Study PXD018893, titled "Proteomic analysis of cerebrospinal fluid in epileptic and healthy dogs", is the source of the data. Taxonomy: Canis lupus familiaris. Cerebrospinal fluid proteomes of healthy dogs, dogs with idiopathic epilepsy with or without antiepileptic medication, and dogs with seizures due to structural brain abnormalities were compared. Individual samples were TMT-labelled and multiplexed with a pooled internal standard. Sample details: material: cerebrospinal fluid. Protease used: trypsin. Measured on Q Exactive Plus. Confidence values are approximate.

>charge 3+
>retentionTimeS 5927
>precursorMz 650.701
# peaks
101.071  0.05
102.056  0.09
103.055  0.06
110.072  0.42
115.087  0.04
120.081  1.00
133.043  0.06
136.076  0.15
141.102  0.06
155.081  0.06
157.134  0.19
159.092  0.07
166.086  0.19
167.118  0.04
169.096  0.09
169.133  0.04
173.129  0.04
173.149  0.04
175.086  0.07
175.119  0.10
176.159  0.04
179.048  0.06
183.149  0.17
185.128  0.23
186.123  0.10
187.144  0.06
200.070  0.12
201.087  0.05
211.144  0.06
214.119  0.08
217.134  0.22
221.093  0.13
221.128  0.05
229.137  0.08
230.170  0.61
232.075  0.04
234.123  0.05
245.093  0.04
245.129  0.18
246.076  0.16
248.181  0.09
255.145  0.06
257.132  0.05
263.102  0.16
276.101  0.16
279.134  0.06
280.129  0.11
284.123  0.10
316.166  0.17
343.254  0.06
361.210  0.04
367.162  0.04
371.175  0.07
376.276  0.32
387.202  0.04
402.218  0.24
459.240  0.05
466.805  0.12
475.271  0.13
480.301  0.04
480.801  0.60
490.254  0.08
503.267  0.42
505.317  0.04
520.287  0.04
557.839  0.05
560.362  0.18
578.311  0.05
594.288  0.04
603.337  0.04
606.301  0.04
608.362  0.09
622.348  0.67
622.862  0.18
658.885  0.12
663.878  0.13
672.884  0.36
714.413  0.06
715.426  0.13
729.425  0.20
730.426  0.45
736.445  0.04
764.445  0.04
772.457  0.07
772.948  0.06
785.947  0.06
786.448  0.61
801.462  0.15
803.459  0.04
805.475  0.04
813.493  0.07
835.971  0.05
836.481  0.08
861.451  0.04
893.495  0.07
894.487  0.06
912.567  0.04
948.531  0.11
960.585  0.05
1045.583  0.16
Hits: {"(tmt)-MELK(tmt)PGETLNVNF": "probable"}
Calculated monoisotopic mass: 1949.0698 Da
Termini: one end was not made by the enzyme
Labelled peaks: 120.081 = imm. F, 786.448 = b10++, 230.170 = intact tag, 480.801 = b4++, 672.884 = b8++, 729.425 = b9++, 166.086 = y1+, 263.102 = y2-NH3+, 663.878 = b8-H2O++, 280.129 = y2+, 284.123 = int(PGE), 102.056 = imm. E, 490.254 = b2+, 557.839 = b6++, 361.210 = b1+, 603.337 = b3+